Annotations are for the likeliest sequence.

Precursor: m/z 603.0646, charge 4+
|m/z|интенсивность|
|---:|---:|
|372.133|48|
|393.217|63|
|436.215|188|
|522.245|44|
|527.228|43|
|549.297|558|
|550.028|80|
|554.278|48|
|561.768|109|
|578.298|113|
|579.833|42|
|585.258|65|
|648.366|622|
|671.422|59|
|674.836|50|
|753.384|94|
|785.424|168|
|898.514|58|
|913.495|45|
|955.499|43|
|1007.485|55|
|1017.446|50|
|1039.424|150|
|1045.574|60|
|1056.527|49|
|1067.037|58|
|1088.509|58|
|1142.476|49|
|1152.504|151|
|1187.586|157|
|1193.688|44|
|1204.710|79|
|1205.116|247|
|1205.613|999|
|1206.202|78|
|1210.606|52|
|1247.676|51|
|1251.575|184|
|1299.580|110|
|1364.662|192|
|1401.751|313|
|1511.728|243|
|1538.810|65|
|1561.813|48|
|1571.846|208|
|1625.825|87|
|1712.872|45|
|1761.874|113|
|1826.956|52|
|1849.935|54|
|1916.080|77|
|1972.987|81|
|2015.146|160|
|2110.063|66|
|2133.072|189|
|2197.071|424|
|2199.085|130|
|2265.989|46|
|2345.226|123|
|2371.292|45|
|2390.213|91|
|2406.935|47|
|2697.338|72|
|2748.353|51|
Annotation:
m/z 372.13: internal SHM[+15.9949]
m/z 393.22: y7^2
m/z 436.22: y4
m/z 549.30: y5
m/z 550.03: y20^4
m/z 561.77: b11^2
m/z 578.30: y21^4
m/z 579.83: y10^2
m/z 648.37: y6
m/z 785.42: y7
m/z 898.51: y8
m/z 1045.57: y9
m/z 1205.12: parent^2
m/z 1251.58: b12
m/z 1364.66: b13
m/z 1401.75: y13
m/z 1511.73: b14
m/z 1538.81: y14
m/z 1625.83: y15
m/z 1712.87: y16
m/z 1761.87: b16
m/z 1972.99: y18
m/z 2110.06: y19
m/z 2133.07: y20-CH4SO
m/z 2197.07: y20
Best candidate: VISHM[+15.9949]LSSHGGEIFLHVLSSSR
Certainty: confident
Next best: -
PTMs: oxidation on M5
Molecular formula: C105H169N31O32S
Mass error: +0.9 ppm
Source protein: Integrator complex subunit 13 (IntS13, Q8QZV7)
Residues: 372-393
Organism: Mus musculus

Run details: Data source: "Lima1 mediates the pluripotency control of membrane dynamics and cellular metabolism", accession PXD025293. This one is from Mus musculus. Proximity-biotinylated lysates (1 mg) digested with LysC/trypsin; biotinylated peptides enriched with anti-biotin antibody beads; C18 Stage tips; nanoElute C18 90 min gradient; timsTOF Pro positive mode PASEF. The sample: treatment: proximity-dependent biotinylation of Lima1 interactors; extract: anti-biotin antibody enrichment of biotinylated peptides. Digestion of the proteins employed trypsin. Acquisition was done on timsTOF Pro. The peak lists were processed by MaxQuant, which moves fragments of known charge to their 1+ m/z.